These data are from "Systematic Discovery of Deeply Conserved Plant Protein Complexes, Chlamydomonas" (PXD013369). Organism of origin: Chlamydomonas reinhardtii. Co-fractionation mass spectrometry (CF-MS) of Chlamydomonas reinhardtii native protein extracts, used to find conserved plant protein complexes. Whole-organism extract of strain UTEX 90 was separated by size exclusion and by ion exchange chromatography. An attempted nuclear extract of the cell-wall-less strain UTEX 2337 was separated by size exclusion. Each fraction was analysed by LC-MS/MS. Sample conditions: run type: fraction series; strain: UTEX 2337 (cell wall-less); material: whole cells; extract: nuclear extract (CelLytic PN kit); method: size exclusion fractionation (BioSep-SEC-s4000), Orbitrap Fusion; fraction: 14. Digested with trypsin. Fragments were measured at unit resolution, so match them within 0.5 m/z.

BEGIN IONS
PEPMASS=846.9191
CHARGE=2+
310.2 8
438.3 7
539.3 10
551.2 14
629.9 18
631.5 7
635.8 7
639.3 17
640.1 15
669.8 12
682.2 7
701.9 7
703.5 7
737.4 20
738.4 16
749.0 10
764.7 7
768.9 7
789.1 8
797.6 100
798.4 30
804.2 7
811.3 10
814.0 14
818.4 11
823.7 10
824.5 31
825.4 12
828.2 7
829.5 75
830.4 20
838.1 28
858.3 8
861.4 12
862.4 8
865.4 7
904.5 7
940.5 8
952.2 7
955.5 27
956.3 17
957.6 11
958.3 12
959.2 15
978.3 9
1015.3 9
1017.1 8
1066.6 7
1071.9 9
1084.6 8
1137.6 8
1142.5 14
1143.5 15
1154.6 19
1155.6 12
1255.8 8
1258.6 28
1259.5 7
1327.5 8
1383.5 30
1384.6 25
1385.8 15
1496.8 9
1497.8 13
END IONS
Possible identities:
  VPLGGDAQMSGELQYK	almost certain
Calculated monoisotopic mass: 1691.8189 Da; Error: +2.8 ppm; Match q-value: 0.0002; Measured neutral mass: 1691.824 Da
Ions assigned: 310.2: y2 or b3, 438.3: y3, 539.3: b6, 551.2: y4, 737.4: y6, 749.0: y14 2+, 797.6: y15 2+, 824.5: y7, 825.4: y7 isotope, 838.1: precursor-H2O 2+, 955.5: y8, 1066.6: y9-NH3, 1137.6: y10-NH3, 1142.5: b12, 1154.6: y10, 1155.6: y10 isotope, 1255.8: b13, 1383.5: y13 or b14, 1496.8: y14